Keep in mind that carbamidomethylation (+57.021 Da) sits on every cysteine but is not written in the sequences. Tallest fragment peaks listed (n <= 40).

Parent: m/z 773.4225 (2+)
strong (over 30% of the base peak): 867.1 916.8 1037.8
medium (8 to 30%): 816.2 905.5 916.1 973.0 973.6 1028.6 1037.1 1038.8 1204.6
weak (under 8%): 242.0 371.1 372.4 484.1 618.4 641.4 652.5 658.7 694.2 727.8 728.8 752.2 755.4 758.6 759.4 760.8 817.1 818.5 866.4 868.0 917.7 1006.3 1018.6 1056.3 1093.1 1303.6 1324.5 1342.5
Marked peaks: y6 618.4 | b6 641.4 | y13^2 652.5 | y8 818.5 | y9 905.5 | y10 1018.6 | y12 1204.6 | y13 1303.6
Call: EIVGEISTVTEAIGK - 90%
Chemical formula: C67H116N16O25; Precursor error: +0.4 ppm; Bond coverage: 6 of 14; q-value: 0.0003; Measured neutral mass: 1544.830 Da; Residues the ladder does not order: E1-I2, G4-E5, T8-V9, T10-K15

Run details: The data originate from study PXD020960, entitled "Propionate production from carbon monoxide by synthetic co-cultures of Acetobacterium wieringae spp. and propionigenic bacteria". Organisms in this study: Acetobacterium wieringae and Anaerotignum neopropionicum DSM 3847. The proteins had been digested by trypsin. The measurements used LTQ Orbitrap as the mass spectrometer and CID for fragmentation. Fragments were measured at unit resolution, so match them within 0.5 m/z.